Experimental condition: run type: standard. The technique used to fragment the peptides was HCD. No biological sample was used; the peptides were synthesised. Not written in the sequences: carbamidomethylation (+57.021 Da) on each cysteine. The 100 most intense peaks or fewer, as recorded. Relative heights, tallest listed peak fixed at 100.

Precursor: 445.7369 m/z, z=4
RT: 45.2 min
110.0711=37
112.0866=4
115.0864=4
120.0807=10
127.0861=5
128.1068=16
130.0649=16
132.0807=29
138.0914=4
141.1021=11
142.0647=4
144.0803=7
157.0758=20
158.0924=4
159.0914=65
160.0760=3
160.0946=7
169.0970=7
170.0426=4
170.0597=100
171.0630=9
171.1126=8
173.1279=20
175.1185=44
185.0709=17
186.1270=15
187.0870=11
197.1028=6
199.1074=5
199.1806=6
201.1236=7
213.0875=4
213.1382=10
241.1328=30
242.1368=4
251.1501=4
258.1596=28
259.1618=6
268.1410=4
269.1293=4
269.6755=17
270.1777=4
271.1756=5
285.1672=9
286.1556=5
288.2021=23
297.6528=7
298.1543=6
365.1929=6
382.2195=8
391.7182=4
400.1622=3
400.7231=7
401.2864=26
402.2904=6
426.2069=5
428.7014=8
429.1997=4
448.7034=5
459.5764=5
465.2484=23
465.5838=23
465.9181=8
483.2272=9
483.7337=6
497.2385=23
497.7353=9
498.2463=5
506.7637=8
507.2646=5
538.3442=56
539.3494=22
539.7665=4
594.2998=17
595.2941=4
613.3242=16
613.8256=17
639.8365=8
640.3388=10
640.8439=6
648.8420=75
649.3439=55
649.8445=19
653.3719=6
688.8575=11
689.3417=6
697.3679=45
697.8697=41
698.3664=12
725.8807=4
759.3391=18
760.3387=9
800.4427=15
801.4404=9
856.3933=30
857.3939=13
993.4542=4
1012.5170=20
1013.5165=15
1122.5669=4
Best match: WVTPAGRPDFDHLLR (prob. 0.99)
Modifications: none; Chemical formula: C82H122N24O21; Monoisotopic mass: 1778.9216 Da; Intensity explained: 65%; Cleavages seen: 11 of 14; Order not fixed by the main ion series: W1-V2, G6-R7, P8-D9
Interpreted peaks: 110.0711 is Imm-H | 112.0866 is Imm-R-NH3 | 120.0807 is Imm-F | 141.1021 is internal PA-CO | 158.0924 is y1-NH3 | 159.0914 is Imm-W | 160.0946 is Imm-W isotope | 169.0970 is internal PA | 171.1126 is internal TP-CO | 173.1279 is internal VT-CO | 175.1185 is y1 | 199.1074 is internal TP | 201.1236 is internal VT | 213.0875 is internal PD | 251.1501 is internal HL | 258.1596 is a2 | 259.1618 is a2 isotope | 268.1410 is b2-H2O | 269.6755 is y4++ | 270.1777 is y4++ isotope | 271.1756 is y2-NH3 | 285.1672 is internal AGR | 286.1556 is b2 | 288.2021 is y2 | 382.2195 is internal PAGR | 391.7182 is y6-H2O++ | 400.1622 is internal FDH | 400.7231 is y6++ | 401.2864 is y3 | 402.2904 is y3 isotope | 426.2069 is internal GRPD | 465.2484 is y12+++ | 465.5838 is y12+++ isotope | 465.9181 is y12+++ 2nd isotope | 506.7637 is y8++ | 507.2646 is y8++ isotope | 538.3442 is y4 | 539.3494 is y4 isotope | 594.2998 is b6-H2O | 613.3242 is y10++ | 613.8256 is y10++ isotope | 639.8365 is y11-H2O++ | 640.3388 is y11-H2O++ isotope | 640.8439 is y11-H2O++ 2nd isotope | 648.8420 is y11++ | 649.3439 is y11++ isotope | 649.8445 is y11++ 2nd isotope | 653.3719 is y5 | 688.8575 is y12-NH3++ | 697.3679 is y12++ | 697.8697 is y12++ isotope | 698.3664 is y12++ 2nd isotope | 800.4427 is y6 | 801.4404 is y6 isotope | 1012.5170 is y8 | 1013.5165 is y8 isotope